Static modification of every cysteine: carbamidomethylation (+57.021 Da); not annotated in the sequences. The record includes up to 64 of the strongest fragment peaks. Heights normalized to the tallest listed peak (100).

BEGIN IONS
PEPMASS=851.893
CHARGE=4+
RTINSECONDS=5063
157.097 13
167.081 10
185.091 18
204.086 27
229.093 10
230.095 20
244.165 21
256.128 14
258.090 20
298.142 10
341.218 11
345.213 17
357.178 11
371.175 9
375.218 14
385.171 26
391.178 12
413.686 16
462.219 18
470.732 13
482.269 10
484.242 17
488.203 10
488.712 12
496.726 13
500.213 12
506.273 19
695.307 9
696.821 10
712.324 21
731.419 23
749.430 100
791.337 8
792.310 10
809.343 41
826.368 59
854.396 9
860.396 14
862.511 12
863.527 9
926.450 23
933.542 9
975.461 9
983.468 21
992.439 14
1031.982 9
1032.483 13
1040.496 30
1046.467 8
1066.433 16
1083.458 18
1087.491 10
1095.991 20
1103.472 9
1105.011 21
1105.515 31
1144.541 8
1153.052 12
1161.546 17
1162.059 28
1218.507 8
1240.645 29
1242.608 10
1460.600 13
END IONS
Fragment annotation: [(244.165, "y2+"), (345.213, "y3+"), (482.269, "y4+"), (749.430, "y7+"), (375.218, "y7++"), (862.511, "y8+"), (933.542, "y9+"), (1240.645, "y11+"), (926.450, "y17++"), (983.468, "y18++"), (1040.496, "y19++"), (1105.011, "y20++"), (1161.546, "y21++"), (860.396, "y23+++"), (185.091, "b2+"), (256.128, "b3+"), (385.171, "b4+"), (484.242, "b5+"), (712.324, "b7+"), (826.368, "b8+"), (1083.458, "b10+"), (731.419, "y7-H2O+"), (1031.982, "y19-NH3++"), (1153.052, "y21-NH3++"), (167.081, "b2-H2O+"), (695.307, "b7-NH3+"), (809.343, "b8-NH3+"), (1066.433, "b10-NH3+"), (157.097, "a2+"), (357.178, "a4+"), (229.093, "int. NN"), (230.095, "int. PC-CO"), (258.090, "int. PC"), (371.175, "int. PCL"), (500.213, "int. PCLE"), (506.273, "int. PGLHT"), (1032.483, "y19-NH3++ isotope"), (1105.515, "y20++ isotope")]
Assignment: SPAEVNNNPCLENNGGCSHLCFALPGLHTPK
Est. probability: 0.98
Other possibilities: none
PTMs: only the fixed ones
Monoisotopic mass: 3403.5496 Da
Backbone bonds with an ion: 18 of 30
Residues the ladder does not order: S1-P2, P9-C10, G15-L20, C21-F22, P25-L27, P30-K31

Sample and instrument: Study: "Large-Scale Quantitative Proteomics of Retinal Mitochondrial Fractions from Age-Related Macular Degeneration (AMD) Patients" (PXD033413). Species: Homo sapiens. Experimental condition: material: retinal pigment epithelium, organelle-enriched fraction; clinical group: no AMD (Minnesota Grading System stage 1). The digest was prepared with trypsin. These spectra were measured on Orbitrap Fusion Lumos.